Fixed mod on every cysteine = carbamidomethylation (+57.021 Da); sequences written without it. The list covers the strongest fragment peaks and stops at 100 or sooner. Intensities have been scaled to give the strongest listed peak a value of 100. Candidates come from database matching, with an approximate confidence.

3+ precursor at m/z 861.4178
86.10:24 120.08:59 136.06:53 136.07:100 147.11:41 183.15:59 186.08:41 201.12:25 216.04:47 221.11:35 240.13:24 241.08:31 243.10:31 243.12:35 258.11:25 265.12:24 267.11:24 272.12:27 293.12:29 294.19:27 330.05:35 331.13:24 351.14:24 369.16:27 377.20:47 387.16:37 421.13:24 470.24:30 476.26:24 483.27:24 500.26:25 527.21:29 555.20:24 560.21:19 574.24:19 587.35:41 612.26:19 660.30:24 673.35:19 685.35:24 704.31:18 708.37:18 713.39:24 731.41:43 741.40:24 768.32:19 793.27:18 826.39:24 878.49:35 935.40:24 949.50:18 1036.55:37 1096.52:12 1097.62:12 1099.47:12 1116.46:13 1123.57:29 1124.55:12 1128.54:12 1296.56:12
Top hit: AAEDANLSAGGVANAFSSAFGSPITEK
Chance of being right: 0.90
Calculated mass: 2581.2296 Da | Precursor mass error: +0.8 ppm | Matched intensity: 22% | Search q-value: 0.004 | Observed mass: 2581.232 Da | Termini: one end was not made by the enzyme | Stretches of unproven order: A1-E3, D4-F16, A19-F20, G21-I24, T25-E26
What each peak is: 86.10 -> imm L/I, 120.08 -> imm F, 147.11 -> y1, 272.12 -> b3, 377.20 -> y3, 555.20 -> b6-NH3, 713.39 -> y7-H2O, 731.41 -> y7, 949.50 -> y9, 1036.55 -> y10, 1123.57 -> y11

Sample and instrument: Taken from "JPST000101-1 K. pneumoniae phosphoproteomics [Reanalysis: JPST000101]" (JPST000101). Organism of origin: Klebsiella pneumoniae. Conditions of this sample: extract: phosphopeptide enrichment. Digestion of the proteins employed trypsin. MS used: TripleTOF 5600.